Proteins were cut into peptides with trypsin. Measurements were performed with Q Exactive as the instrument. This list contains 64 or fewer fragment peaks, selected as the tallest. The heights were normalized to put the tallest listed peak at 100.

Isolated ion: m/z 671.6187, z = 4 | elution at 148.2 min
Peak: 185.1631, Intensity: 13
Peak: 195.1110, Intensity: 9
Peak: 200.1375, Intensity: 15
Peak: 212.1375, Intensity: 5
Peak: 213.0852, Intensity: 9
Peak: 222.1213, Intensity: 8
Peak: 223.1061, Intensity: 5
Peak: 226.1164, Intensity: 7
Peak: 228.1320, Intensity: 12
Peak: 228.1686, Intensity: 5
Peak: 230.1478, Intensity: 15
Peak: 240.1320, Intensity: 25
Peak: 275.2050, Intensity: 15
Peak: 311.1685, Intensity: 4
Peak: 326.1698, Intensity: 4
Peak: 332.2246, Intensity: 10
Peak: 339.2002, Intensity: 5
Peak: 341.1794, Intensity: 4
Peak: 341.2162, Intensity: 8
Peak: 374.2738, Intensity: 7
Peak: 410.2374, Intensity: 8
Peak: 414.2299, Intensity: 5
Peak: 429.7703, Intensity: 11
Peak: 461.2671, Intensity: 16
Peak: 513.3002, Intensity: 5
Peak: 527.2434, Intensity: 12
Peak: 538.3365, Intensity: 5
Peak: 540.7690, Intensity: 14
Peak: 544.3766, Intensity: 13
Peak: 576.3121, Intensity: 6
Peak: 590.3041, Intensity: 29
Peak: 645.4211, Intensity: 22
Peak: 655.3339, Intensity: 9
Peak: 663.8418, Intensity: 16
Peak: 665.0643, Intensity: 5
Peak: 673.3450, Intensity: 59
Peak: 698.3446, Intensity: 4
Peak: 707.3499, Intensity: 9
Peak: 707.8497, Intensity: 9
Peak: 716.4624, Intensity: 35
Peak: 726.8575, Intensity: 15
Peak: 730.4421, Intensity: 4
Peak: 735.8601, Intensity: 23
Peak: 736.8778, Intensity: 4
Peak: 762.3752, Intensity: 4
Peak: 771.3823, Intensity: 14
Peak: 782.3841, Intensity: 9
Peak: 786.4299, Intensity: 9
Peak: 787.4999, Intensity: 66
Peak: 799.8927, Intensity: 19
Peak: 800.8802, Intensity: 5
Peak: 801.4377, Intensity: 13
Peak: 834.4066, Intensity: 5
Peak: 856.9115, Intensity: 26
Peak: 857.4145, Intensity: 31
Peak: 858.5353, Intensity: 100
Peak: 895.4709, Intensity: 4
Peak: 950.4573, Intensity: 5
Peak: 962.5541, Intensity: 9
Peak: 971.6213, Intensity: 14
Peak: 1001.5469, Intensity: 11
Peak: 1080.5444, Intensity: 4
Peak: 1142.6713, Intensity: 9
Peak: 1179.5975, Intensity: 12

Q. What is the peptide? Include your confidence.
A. TKEQASHLGGAVFSGAGNIAAATGLVKK, secure

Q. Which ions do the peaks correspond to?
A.
200.1375	internal NI-CO
212.1375	b2-H2O
228.1320	internal NI
228.1686	internal VK
230.1478	b2
275.2050	y2
341.1794	b3-H2O
374.2738	y3
429.7703	y9^2
540.7690	b11^2
544.3766	y5
590.3041	b12^2
645.4211	y6
655.3339	b13-NH3^2
663.8418	b13^2
698.3446	b14-H2O^2
707.3499	b14^2
707.8497	b14^2+i
716.4624	y7
726.8575	b15-H2O^2
735.8601	b15^2
762.3752	b16-H2O^2
771.3823	b16^2
782.3841	b7
787.4999	y8
799.8927	b17^2
856.9115	b18^2
857.4145	b18^2+i
858.5353	y9
895.4709	b8
971.6213	y10
1080.5444	b11
1142.6713	y12
1179.5975	b12

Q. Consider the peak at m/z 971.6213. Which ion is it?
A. mz=971.6213; ion=y10; description=the last 10 residues (IAAATGLVKK), charge 1+

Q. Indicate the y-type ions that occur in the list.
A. y2, y3, y5, y6, y7, y8, y9, y10 and y12.

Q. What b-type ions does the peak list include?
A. b2, b7, b8, b11, b12, b13, b14, b15, b16, b17 and b18.